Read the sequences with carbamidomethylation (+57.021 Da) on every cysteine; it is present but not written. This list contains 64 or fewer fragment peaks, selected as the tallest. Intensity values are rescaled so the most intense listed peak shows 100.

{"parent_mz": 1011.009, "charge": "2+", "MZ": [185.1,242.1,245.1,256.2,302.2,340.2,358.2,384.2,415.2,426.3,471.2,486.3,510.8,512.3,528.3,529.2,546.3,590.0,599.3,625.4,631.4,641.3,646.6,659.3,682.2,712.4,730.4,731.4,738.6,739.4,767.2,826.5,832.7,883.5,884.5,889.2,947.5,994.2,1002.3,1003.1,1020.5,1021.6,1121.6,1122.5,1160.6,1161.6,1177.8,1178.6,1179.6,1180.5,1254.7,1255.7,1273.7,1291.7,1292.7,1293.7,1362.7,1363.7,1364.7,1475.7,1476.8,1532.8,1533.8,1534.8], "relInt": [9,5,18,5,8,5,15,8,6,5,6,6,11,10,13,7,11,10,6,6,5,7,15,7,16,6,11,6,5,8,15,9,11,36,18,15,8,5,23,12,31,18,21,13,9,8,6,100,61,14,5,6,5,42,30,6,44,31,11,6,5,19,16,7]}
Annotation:
1178.6	y11
1179.6	y11 iso1
1362.7	y13
1291.7	y12
883.5	y8
1020.5	y9
1363.7	y13 iso1
1292.7	y12 iso1
1002.3	p-H2O 2+
1121.6	y10
1532.8	y15
884.5	y8 iso1
1021.6	y9 iso1
245.1	b2
682.2	y13 2+
1533.8	y15 iso1
358.2	b3
889.2	y17 2+
767.2	y15 2+
646.6	y12 2+
528.3	b5-H2O
1122.5	y10 iso1
730.4	b7
832.7	y16 2+
546.3	b5
510.8	y9 2+
512.3	y4
590.0	y11 2+
185.1	y1
1160.6	y11-H2O
826.5	y7
384.2	y3
739.4	y6
641.3	b6-H2O
659.3	b6
731.4	b7 iso1
712.4	b7-H2O
471.2	b4-H2O
1475.7	y14
625.4	y5
256.2	y2
340.2	b3-H2O
1254.7	a13
1476.8	y14 iso1
631.4	a6
1273.7	y12-H2O
738.6	y14 2+
Best match: EDLMGLAIGTHGSNIQQAR[Label:13C(6)15N(4)] [0.99]
Mods: a heavy SILAC label on R19
Theoretical neutral mass: 2020.0035 Da
Matched intensity: 86%
Bond coverage: 17 of 18
Species: Homo sapiens
Neutral mass: 2020.003 Da
Order not fixed by the main ion series: E1-D2

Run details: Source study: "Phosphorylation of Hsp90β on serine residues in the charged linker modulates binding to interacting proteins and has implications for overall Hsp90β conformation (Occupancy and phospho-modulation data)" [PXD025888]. In terms of species, the sample is from Homo sapiens. Run on Orbitrap Fusion. Fragment m/z values are accurate only to about 0.5.